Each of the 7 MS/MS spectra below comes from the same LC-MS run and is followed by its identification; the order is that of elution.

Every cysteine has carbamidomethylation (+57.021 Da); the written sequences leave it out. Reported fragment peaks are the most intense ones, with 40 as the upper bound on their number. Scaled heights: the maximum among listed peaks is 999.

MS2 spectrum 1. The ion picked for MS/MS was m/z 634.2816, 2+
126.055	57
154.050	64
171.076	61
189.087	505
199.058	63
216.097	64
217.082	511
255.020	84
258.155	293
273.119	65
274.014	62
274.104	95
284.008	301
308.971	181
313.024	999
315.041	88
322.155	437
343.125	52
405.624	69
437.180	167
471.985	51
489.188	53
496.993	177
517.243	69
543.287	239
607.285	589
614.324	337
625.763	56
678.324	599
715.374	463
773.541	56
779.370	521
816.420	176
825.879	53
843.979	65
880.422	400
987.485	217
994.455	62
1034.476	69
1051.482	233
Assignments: 322.16 [y2]; 437.18 [y3]; 607.29 [y5]; 678.32 [y6]; 779.37 [y7]; 880.42 [y8]; 994.46 [y9]; 1051.48 [y10]; 217.08 [b2]; 274.10 [b3]; 489.19 [b5]; 258.16 [y2-CH4SO]; 543.29 [y5-CH4SO]; 614.32 [y6-CH4SO]; 715.37 [y7-CH4SO]; 816.42 [y8-CH4SO]; 987.49 [y10-CH4SO]; 517.24 [y10-H2O²⁺]; 189.09 [a2]; 625.76 [precursor-NH3²⁺]; 216.10 [internal NT]; 273.12 [internal GNT]
Call: SEGNTTAGLDM[Oxidation]R
Certainty: 99%
Modified residues: oxidation on M11 | Formula: C48H82N16O22S | Explained intensity: 71% | Source protein: T-complex protein 1 subunit beta (CCT2, P78371) | Organism: Homo sapiens | Observed mass: 1266.549 Da

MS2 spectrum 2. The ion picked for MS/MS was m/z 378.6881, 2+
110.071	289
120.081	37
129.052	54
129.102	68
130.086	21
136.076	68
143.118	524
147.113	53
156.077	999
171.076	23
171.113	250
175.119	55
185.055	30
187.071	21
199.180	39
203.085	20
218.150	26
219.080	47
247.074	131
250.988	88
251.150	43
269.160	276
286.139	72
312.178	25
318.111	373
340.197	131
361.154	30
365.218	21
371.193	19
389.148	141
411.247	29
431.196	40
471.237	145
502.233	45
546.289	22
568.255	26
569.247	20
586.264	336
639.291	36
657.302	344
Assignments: 156.08 [y1]; 269.16 [y2]; 340.20 [y3]; 471.24 [y4]; 586.26 [y5]; 657.30 [y6]; 171.11 [b2]; 286.14 [b3]; 251.15 [y2-H2O]; 568.26 [y5-H2O]; 639.29 [y6-H2O]; 143.12 [a2]; 187.07 [internal AD]; 203.09 [internal MA]; 219.08 [internal DM-CO]; 247.07 [internal DM]; 318.11 [internal ADM]; 389.15 [internal ADMA]; 431.20 [internal DMAL]; 110.07 [imm(H)]
Call: VADMALH
Certainty: 99%
Modified residues: none | Formula: C32H53N9O10S | Explained intensity: 85% | Source protein: T-complex protein 1 subunit theta (CCT8, P50990) | Organism: Homo sapiens | Observed mass: 755.362 Da

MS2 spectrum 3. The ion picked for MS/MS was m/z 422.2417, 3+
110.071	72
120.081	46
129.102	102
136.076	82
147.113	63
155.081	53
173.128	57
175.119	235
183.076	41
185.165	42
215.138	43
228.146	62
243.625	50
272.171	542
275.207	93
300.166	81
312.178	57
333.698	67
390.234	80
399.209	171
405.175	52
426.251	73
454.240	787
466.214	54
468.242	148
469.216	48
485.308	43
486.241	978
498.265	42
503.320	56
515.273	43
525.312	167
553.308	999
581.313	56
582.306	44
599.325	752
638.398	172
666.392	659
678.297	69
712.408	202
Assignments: 175.12 [y1]; 312.18 [y2]; 399.21 [y3]; 486.24 [y4]; 243.63 [y4²⁺]; 599.33 [y5]; 300.17 [y5²⁺]; 712.41 [y6]; 228.15 [b2]; 454.24 [b4]; 553.31 [b5]; 666.39 [b6]; 333.70 [b6²⁺]; 469.22 [y4-NH3]; 581.31 [y5-H2O]; 525.31 [a5]; 638.40 [a6]; 110.07 [imm(H)]
Call: RAPEVLLSSHR
Certainty: 99%
Modified residues: none | Formula: C54H93N19O16 | Explained intensity: 75% | Source protein: Mitogen-activated protein kinase 15 (MAPK15, Q8TD08) | Organism: Homo sapiens | Observed mass: 1263.703 Da

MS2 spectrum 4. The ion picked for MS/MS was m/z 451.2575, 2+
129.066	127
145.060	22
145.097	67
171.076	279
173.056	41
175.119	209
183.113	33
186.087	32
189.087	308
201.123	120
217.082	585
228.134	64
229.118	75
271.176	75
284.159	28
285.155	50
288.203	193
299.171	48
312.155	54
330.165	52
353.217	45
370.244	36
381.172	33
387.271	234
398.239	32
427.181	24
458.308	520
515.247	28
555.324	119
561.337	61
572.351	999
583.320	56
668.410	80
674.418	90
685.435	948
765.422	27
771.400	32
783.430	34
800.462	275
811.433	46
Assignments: 175.12 [y1]; 288.20 [y2]; 387.27 [y3]; 458.31 [y4]; 572.35 [y5]; 685.44 [y6]; 800.46 [y7]; 217.08 [b2]; 330.17 [b3]; 515.25 [b5]; 271.18 [y2-NH3]; 370.24 [y3-NH3]; 555.32 [y5-NH3]; 668.41 [y6-NH3]; 783.43 [y7-NH3]; 312.16 [b3-H2O]; 427.18 [b4-NH3]; 189.09 [a2]; 186.09 [internal NA]; 201.12 [internal DL-CO]; 228.13 [internal LN]; 229.12 [internal DL]; 285.16 [internal NAV]; 299.17 [internal LNA]; 398.24 [internal LNAV]
Call: TDLNAVIR
Certainty: 99%
Modified residues: none | Formula: C38H68N12O13 | Explained intensity: 84% | Source protein: Mitogen-activated protein kinase 15 (MAPK15, Q8TD08) | Organism: Homo sapiens | Observed mass: 900.500 Da

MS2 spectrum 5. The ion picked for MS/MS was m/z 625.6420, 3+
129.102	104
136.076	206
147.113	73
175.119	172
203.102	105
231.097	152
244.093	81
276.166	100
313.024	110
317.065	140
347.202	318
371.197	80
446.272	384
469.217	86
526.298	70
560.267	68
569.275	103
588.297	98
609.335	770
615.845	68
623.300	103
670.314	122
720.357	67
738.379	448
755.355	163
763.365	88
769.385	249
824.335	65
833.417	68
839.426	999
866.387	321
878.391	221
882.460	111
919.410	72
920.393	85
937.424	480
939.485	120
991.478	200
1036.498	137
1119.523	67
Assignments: 175.12 [y1]; 276.17 [y2]; 347.20 [y3]; 446.27 [y4]; 609.34 [y5]; 738.38 [y6]; 839.43 [y7]; 623.30 [b6]; 866.39 [b8]; 937.42 [b9]; 1036.50 [b10]; 919.41 [b9-H2O]; 920.39 [b9-NH3]; 1119.52 [b11-H2O]; 203.10 [internal TE-CO]; 231.10 [internal TE]; 244.09 [internal DQ]; 136.08 [imm(Y)]
Call: LPEGPEDQAVTEYVATR
Certainty: 99%
Modified residues: none | Formula: C81H127N21O30 | Explained intensity: 67% | Source protein: Mitogen-activated protein kinase 15 (MAPK15, Q8TD08) | Organism: Homo sapiens | Observed mass: 1873.904 Da

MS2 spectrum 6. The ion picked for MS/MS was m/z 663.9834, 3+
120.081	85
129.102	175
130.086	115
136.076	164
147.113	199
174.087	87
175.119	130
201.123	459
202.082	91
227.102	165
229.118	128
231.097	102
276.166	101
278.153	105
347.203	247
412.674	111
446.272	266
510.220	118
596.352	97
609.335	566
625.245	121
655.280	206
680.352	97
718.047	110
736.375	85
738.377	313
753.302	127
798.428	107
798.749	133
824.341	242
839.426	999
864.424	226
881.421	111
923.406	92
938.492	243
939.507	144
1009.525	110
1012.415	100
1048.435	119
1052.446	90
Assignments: 175.12 [y1]; 276.17 [y2]; 347.20 [y3]; 446.27 [y4]; 609.34 [y5]; 738.38 [y6]; 839.43 [y7]; 938.49 [y8]; 1009.53 [y9]; 881.42 [y16²⁺]; 229.12 [b2]; 1052.45 [b10]; 201.12 [a2]; 227.10 [internal PE]; 231.10 [internal TE]; 510.22 [internal PEGPE]; 625.25 [internal PEGPED]; 136.08 [imm(Y)]
Call: DLPEGPEDQAVTEYVATR
Certainty: 99%
Modified residues: none | Formula: C85H132N22O33 | Explained intensity: 61% | Source protein: Mitogen-activated protein kinase 15 (MAPK15, Q8TD08) | Organism: Homo sapiens | Observed mass: 1988.928 Da

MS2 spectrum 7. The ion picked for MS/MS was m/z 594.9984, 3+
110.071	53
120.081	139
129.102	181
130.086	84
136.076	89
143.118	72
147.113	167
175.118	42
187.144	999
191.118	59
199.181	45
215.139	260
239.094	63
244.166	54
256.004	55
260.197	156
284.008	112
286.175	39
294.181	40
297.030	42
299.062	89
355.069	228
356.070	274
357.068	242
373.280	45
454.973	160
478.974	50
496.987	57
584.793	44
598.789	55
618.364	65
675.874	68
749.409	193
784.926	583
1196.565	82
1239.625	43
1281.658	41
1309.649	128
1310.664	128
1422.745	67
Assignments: 147.11 [y1]; 260.20 [y2]; 373.28 [y3]; 187.14 [y3²⁺]; 618.36 [y10²⁺]; 675.87 [y11²⁺]; 749.41 [y12²⁺]; 784.93 [y13²⁺]; 215.14 [b2]; 286.18 [b3]; 129.10 [y1-H2O]; 130.09 [y1-NH3]; 120.08 [imm(F)]; 136.08 [imm(Y)]
Call: TLAFDEYGRPFLIIK
Certainty: 99%
Modified residues: none | Formula: C86H131N19O22 | Explained intensity: 57% | Source protein: T-complex protein 1 subunit epsilon (CCT5, P48643) | Organism: Homo sapiens | Observed mass: 1781.973 Da

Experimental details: The sample originates from Homo sapiens. The method of fragmentation was HCD.